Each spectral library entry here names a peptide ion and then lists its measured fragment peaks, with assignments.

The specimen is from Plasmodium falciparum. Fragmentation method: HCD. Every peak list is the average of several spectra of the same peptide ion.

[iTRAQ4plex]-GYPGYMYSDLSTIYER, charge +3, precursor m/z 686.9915
(101.071 : 2)
(102.055 : 5) = Imm-E
(104.053 : 14) = Imm-M
(110.072 : 8)
(127.087 : 2) = internal-PG-CO
(129.103 : 3)
(136.076 : 100) = Imm-Y
(143.082 : 2)
(143.118 : 2)
(145.109 : 6) = intact tag
(147.113 : 3)
(155.082 : 2) = internal-PG
(157.134 : 2)
(158.093 : 3) = y1-NH3
(159.092 : 3)
(166.087 : 4)
(167.082 : 2)
(175.120 : 21) = y1
(183.114 : 2) = internal-LS-H2O
(183.150 : 2)
(187.145 : 4) = internal-TI-CO
(197.129 : 2) = internal-TI-H2O
(201.124 : 7) = internal-LS
(202.131 : 6) = b1
(203.067 : 3) = internal-SD
(212.104 : 2)
(213.088 : 3)
(215.140 : 3) = internal-TI
(223.109 : 4) = internal-YS-CO
(228.135 : 2)
(228.183 : 2)
(229.119 : 3) = internal-DL
(230.079 : 2)
(233.093 : 2) = internal-YS-H2O
(233.130 : 4) = internal-YP-CO
(233.166 : 2)
(243.135 : 3)
(244.094 : 2)
(245.078 : 3)
(249.161 : 2)
(251.104 : 3) = internal-YS
(261.125 : 2) = internal-YP
(261.161 : 2)
(265.119 : 3) = internal-YE-CO
(267.118 : 5) = internal-YM-CO
(269.126 : 3)
(284.162 : 5) = internal-LST-H2O
(287.136 : 4) = y2-NH3
(290.151 : 2)
(291.216 : 22)
(293.115 : 6) = internal-YE
(295.112 : 2) = internal-YM
(298.141 : 2) = internal-SDL-H2O
(302.173 : 2) = internal-LST
(304.163 : 5) = y2
(316.152 : 3) = internal-SDL
(318.146 : 6) = internal-YPG
(337.202 : 8) = a2
(348.121 : 5) = internal-YSD-H2O
(362.254 : 10)
(365.196 : 30) = b2
(366.131 : 4) = internal-YSD
(404.301 : 4)
(420.259 : 3)
(432.190 : 2)
(442.244 : 11)
(449.188 : 2) = internal-PGYM
(450.201 : 8) = y3-NH3
(467.227 : 13) = y3
(489.265 : 6)
(493.277 : 2)
(519.271 : 27) = b4
(519.328 : 3)
(525.319 : 5)
(527.299 : 8)
(534.349 : 5)
(564.317 : 2)
(580.312 : 8) = y4
(588.335 : 10)
(622.373 : 15)
(641.340 : 2)
(654.341 : 24) = a5
(678.357 : 2)
(680.333 : 2)
(681.361 : 12) = y5
(682.335 : 40) = b5
(732.372 : 3)
(735.403 : 9)
(768.393 : 25) = y6
(779.410 : 2)
(785.381 : 4) = a6
(806.421 : 2)
(813.377 : 19) = b6
(870.474 : 2)
(881.478 : 11) = y7
(996.505 : 7) = y8
(1083.537 : 9) = y9
(1098.529 : 2)
(1178.500 : 4) = b9
(1246.601 : 4) = y10
Certainty: 99%

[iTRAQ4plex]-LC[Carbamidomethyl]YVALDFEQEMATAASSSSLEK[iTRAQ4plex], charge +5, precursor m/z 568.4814
(101.071 : 9) = Imm-Q
(102.055 : 18) = Imm-E
(104.053 : 11) = Imm-M
(129.066 : 9)
(133.086 : 5)
(136.076 : 39) = Imm-Y
(143.082 : 6) = internal-AA
(145.098 : 13) = internal-AT-CO
(145.108 : 9) = intact tag
(147.077 : 8) = internal-SS-CO
(155.082 : 10) = internal-AT-H2O
(157.061 : 7) = internal-SS-H2O
(157.134 : 15) = internal-AL-CO
(159.077 : 6) = internal-AS
(173.093 : 18) = internal-AT
(173.129 : 14) = internal-SL-CO
(175.072 : 6) = internal-SS
(183.077 : 5)
(184.074 : 7)
(185.129 : 12) = internal-AL
(201.124 : 8) = internal-SL
(201.629 : 6) = y2-H2O^2+
(212.104 : 7) = internal-AAS-H2O
(215.139 : 5) = internal-LE-CO
(226.083 : 6)
(226.120 : 13) = internal-ATA-H2O
(226.181 : 33)
(228.183 : 5)
(229.119 : 12) = internal-LD
(230.114 : 5) = internal-AAS
(231.098 : 7)
(235.109 : 26) = internal-DF-CO
(240.099 : 19) = internal-EQ-H2O
(241.083 : 8)
(243.134 : 7) = internal-LE
(244.094 : 6)
(244.129 : 8) = internal-ATA
(249.124 : 6) = internal-FE-CO
(258.109 : 20) = internal-EQ
(258.195 : 6) = b1
(263.104 : 16) = internal-DF
(267.175 : 6) = y3^2+
(277.119 : 14) = internal-FE
(277.151 : 7)
(286.124 : 7)
(289.215 : 6)
(290.115 : 9)
(291.216 : 94) = y1
(298.110 : 5)
(300.157 : 13) = internal-ALD
(302.136 : 7)
(313.152 : 6)
(315.167 : 5) = internal-ATAA
(326.685 : 16)
(352.115 : 5)
(368.281 : 5)
(369.141 : 9) = internal-EQE-H2O
(387.152 : 5) = internal-EQE
(389.150 : 5) = internal-QEM
(390.231 : 5) = a2
(392.147 : 8) = internal-DFE
(402.248 : 51) = y2-H2O
(418.226 : 45) = b2
(419.275 : 5)
(420.259 : 100) = y2
(470.274 : 8)
(479.280 : 5)
(486.280 : 14)
(490.282 : 17)
(506.308 : 30)
(533.344 : 37) = y3
(534.221 : 5) = internal-FEQE
(534.796 : 5)
(553.295 : 24) = a3
(581.290 : 93) = b3
(599.365 : 9)
(619.391 : 13)
(620.376 : 30) = y4
(649.250 : 7)
(652.363 : 11) = a4
(656.387 : 8)
(671.385 : 5)
(680.359 : 74) = b4
(707.407 : 24) = y5
(725.409 : 10)
(743.420 : 9)
(749.391 : 5)
(751.396 : 81) = b5
(756.864 : 5)
(762.331 : 5)
(794.441 : 23) = y6
(801.499 : 12)
(845.450 : 7)
(856.505 : 4)
(863.463 : 5) = y7-H2O
(864.479 : 15) = b6
(881.474 : 25) = y7
(952.506 : 11) = y8
(979.508 : 42) = b7
(1126.576 : 5) = b8
Certainty: 99%